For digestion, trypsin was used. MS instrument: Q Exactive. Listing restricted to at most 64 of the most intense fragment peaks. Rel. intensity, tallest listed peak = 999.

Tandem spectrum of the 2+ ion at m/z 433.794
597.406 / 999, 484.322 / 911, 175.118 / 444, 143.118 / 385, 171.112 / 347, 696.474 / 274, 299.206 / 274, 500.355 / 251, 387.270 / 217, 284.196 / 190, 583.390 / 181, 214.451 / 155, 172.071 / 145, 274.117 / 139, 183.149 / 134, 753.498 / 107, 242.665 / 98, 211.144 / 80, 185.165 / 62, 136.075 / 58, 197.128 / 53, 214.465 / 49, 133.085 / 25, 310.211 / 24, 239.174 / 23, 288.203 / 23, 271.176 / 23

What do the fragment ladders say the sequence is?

A neutral mass of 865.573 Da follows from the precursor at m/z 433.794 with charge 2+.

Stepping through the y ions from the C-terminus, beginning from water plus a proton (19.018):
y1 175.118: +156.100 = R
y2 288.203: +113.085 = L/I
y3 387.270: +99.067 = V
y4 484.322: +97.052 = P
y5 583.390: +99.068 = V
y6 696.474: +113.084 = L/I
y7 753.498: +57.024 = G
Final y -> MH+: 113.08 = L/I

From a start of one proton (1.007), the b ions read from the N-terminal end:
b2 171.112: +170.105 = perhaps A + V, or G + L/I (order unknown)
b3 284.196: +113.084 = L/I

The peptide comes out as LGLVPVLR, calculated mass 865.575 Da. These steps cannot tell L from I.

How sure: 99%
Fragment ions: 143.118 [a2+], 171.112 [b2+], 175.118 [y1+], 197.128 [internal VP], 242.665 [y4++], 271.176 [y2-NH3+], 284.196 [b3+], 288.203 [y2+], 310.211 [internal LVP], 387.270 [y3+], 484.322 [y4+], 583.390 [y5+], 696.474 [y6+], 753.498 [y7+]